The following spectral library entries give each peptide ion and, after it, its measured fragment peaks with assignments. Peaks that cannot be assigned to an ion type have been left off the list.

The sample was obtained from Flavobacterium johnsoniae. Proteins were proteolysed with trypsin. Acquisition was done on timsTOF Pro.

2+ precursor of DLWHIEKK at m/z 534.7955
223.155 3 int(HI-CO)
251.149 10 int(HI)
275.211 3 y2+
324.144 4 int(WH)
380.192 5 int(HIE)
386.241 3 y3-H2O+
404.252 5 y3+
468.279 3 y7-H2O++
508.288 12 int(HIEK)
517.336 23 y4+
552.258 23 b4+
636.382 6 y5-H2O+
654.396 41 y5+
665.344 10 b5+
794.385 40 b6+
822.465 3 y6-H2O+
840.470 52 y6+
953.551 19 y7+
1068.583 100 precursor+
Assignment confidence: firm, 99%

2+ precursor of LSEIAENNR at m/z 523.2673
302.143 3 y5++
302.173 3 a3+
312.156 8 b3-H2O+
330.165 9 b3+
401.201 6 int(SEIA)
403.201 16 y3+
458.211 4 y8-NH3++
496.270 2 b5-H2O+
514.258 3 precursor-H2O++
532.248 32 y4+
586.255 5 y5-NH3+
603.283 100 y5+
643.330 5 b6+
699.339 6 y6-NH3+
716.369 32 y6+
827.409 3 y7-H2O+
845.404 36 y7+
914.443 1 y8-H2O+
915.415 3 y8-NH3+
932.443 30 y8+
Assignment confidence: firm, 99%

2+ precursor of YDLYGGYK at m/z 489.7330
251.104 4 a2+
277.153 7 int(LY)
278.111 10 int(YGG)
279.096 14 b2+
310.172 4 y2+
367.195 12 y3+
374.168 2 b3-H2O+
391.198 3 int(LYGG)
392.189 4 b3+
424.219 39 y4+
441.177 5 int(YGGY)
587.281 48 y5+
700.364 88 y6+
797.396 3 y7-H2O+
815.392 100 y7+
Assignment confidence: firm, 99%